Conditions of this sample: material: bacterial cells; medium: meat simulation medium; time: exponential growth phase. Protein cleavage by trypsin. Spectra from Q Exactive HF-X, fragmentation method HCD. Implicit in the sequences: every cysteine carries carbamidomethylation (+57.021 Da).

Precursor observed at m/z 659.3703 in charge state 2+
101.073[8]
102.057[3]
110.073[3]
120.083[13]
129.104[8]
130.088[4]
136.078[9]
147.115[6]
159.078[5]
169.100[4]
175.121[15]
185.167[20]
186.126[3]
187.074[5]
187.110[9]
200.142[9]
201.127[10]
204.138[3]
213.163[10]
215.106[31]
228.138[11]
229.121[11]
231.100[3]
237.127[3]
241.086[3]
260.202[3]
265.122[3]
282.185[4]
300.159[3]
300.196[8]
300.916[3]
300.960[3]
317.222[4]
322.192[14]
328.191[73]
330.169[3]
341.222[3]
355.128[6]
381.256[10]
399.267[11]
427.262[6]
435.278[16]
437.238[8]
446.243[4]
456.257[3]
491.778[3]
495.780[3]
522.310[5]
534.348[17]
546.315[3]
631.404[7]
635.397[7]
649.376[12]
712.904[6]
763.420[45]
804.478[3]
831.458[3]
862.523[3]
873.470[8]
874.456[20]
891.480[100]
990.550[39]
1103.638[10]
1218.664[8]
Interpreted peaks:
* 891.480 = y(7)
* 328.191 = b(3)
* 763.420 = y(6)
* 990.550 = y(8)
* 215.106 = b(2)
* 185.167 = int(LV-CO)
* 874.456 = y(7)-NH3
* 534.348 = y(4)
* 435.278 = y(3)
* 175.121 = y(1)
* 322.192 = y(2)
* 120.083 = immonium F
* 649.376 = y(5)
* 229.121 = int(DL)
* 228.138 = int(VQ)
* 399.267 = a(4)
* 1103.638 = y(9)
* 213.163 = int(LV)
* 201.127 = int(DL-CO)
* 187.110 = a(2)
* 200.142 = int(VQ-CO)
* 873.470 = y(7)-H2O
* 300.196 = a(3)
* 1218.664 = y(10)
* 101.073 = immonium Q
* 437.238 = y(7)-H2O^2+
* 427.262 = b(4)
* 446.243 = y(7)^2+
* 341.222 = int(LVQ)
* 495.780 = y(8)^2+
What it could be:
1. VDLVQNDVLFR [0.99]
Modifications: none | Calculated monoisotopic mass: 1316.7089 Da | Precursor mass error: +13.0 ppm | Matched intensity: 79% | Cleavages seen: 10 of 10 | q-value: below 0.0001 | Protein: DNA topoisomerase 1 (topA, A0AAW8RFP7) | Position in protein: 394-404 | Precursor neutral mass: 1316.726 Da